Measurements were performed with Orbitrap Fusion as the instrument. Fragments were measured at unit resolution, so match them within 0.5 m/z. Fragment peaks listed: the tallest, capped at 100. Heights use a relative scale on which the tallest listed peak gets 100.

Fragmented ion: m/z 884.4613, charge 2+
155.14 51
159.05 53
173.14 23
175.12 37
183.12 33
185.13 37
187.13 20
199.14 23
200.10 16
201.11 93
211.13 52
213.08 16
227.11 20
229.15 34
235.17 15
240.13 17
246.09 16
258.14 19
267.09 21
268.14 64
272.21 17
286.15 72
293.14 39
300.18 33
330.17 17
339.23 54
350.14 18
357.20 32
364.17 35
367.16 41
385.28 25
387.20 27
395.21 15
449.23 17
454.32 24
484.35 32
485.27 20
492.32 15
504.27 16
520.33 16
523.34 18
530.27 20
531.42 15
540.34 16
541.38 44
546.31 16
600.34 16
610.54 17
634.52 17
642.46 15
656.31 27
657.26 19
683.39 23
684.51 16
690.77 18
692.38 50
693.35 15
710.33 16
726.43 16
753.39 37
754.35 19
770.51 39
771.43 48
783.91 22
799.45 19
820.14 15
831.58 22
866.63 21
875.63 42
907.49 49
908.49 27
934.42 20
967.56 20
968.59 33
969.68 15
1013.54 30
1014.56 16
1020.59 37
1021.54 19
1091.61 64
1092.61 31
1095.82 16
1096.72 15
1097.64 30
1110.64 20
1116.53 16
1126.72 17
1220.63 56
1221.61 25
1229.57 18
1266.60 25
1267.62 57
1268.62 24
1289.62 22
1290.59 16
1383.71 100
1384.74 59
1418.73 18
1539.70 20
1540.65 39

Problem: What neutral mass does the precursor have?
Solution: Take the m/z, subtract 1.00728, multiply what remains by 2, and you get 1766.908 Da.

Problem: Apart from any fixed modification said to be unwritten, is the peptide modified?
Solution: Yes, the peptide carries a heavy SILAC label on K9 and a heavy SILAC label on K15.

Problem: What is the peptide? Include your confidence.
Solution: EVGVYEALK[Label:13C(6)15N(2)]DDSWLK[Label:13C(6)15N(2)]
Confidence in the match: 99%
Competing matches: nothing close

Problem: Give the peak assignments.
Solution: 155.14: y1+, 454.32: y3+, 541.38: y4+, 656.31: y5+, 771.43: y6+, 907.49: y7+, 1020.59: y8+, 1091.61: y9+, 546.31: y9++, 1220.63: y10+, 1383.71: y11+, 692.38: y11++, 1539.70: y13+, 770.51: y13++, 820.14: y14++, 229.15: b2+, 286.15: b3+, 385.28: b4+, 523.34: y4-H2O+, 211.13: b2-H2O+, 367.16: b4-H2O+, 530.27: b5-H2O+, 201.11: a2+, 258.14: a3+, 357.20: a4+, 520.33: a5+, 268.14: y2+ or b3-H2O+, 875.63: prec-H2O++, 159.05: imm W, 908.49: y7+ isotope, 1021.54: y8+ isotope, 1092.61: y9+ isotope, 1221.61: y10+ isotope, 1384.74: y11+ isotope